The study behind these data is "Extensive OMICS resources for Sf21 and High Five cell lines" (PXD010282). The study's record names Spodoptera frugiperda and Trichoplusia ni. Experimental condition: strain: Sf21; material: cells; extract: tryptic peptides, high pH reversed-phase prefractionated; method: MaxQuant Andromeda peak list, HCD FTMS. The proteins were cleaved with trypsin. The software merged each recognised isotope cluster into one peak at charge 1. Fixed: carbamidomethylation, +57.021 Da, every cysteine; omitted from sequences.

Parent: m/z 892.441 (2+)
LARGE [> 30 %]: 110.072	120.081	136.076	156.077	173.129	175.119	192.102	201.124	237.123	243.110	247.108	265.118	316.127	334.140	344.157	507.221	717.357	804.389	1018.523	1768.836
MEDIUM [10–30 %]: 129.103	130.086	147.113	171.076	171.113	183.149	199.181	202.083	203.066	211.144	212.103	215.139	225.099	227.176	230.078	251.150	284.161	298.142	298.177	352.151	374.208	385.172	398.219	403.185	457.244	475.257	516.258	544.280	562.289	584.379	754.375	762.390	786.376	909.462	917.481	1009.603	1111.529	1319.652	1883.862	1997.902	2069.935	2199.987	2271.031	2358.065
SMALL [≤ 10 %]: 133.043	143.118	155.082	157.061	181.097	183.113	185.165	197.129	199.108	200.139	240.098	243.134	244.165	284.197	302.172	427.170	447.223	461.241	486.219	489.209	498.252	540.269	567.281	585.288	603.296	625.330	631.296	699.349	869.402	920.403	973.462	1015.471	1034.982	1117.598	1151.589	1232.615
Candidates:
* YTSLSDVTLSPIYTSH | 99%
Modified residues: none
Backbone bonds with an ion: 13 of 15
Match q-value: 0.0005
Specificity: one end was not made by the enzyme
Stretches of unproven order: Y1-T2, P11-I12
Peak labels: 136.076: imm. Y, 334.140: b3-H2O, 717.357: y6, 156.077: y1, 507.221: y4, 804.389: y7, 344.157: y3, 243.110: y2, 1018.523: y9, 247.108: b2-H2O, 265.118: b2, 237.123: a2, 173.129: internal SL-CO, 201.124: internal SL, 110.072: imm. H, 211.144: internal PI, 183.149: internal PI-CO, 403.185: internal SLSD, 298.177: internal LSP, 1319.652: y12, 917.481: y8, 374.208: internal PIY, 225.099: y2-H2O, 203.066: internal SD, 562.289: internal PIYTS, 284.161: internal TSL-H2O, 352.151: b3, 215.139: internal TL, 786.376: y7-H2O, 475.257: internal PIYT, 183.113: internal SL-H2O, 447.223: b4-H2O, 302.172: internal TSL, 1117.598: y10, 699.349: y6-H2O, 489.209: y4-H2O, 1232.615: y11, 461.241: internal SPIY, 197.129: internal TL-H2O